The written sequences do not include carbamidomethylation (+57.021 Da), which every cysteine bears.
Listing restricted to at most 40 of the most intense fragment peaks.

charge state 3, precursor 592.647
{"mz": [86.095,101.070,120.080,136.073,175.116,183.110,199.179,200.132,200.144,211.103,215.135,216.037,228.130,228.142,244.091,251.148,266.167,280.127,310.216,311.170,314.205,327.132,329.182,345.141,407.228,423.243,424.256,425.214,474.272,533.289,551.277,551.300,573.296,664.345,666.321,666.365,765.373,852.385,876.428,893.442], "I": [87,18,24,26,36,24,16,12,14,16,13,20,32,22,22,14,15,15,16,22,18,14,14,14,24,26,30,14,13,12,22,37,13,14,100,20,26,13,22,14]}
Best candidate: LNLTIVNDQVDQTFR - very likely
Modified residues: none; Formula: C77H126N22O26; Calculated monoisotopic mass: 1774.9214 Da; Intensity explained: 59%; Neutral mass: 1774.919 Da; Order taken from the database: L1-N2, L3-D8, Q9-V10, T13-F14
Identified fragments: 86.095 = L/I immonium, 101.070 = Q immonium, 120.080 = F immonium, 175.116 = y_1, 228.130 = b_2, 244.091 = internal-DQ, 311.170 = internal-NLT-H2O, 314.205 = internal-TIV, 327.132 = internal-DQT-H2O, 329.182 = internal-NLT, 345.141 = internal-DQT, 423.243 = y_3, 424.256 = b_4-H2O, 533.289 = y_4-H2O, 551.300 = y_4, 666.321 = y_5, 876.428 = y_7-NH3, 893.442 = y_7

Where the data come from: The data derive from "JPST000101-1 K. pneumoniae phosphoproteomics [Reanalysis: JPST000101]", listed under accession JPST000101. Species sampled: Klebsiella pneumoniae. Experimental condition: extract: phosphopeptide enrichment. Proteins were digested with trypsin. The mass spectrometer was TripleTOF 5600.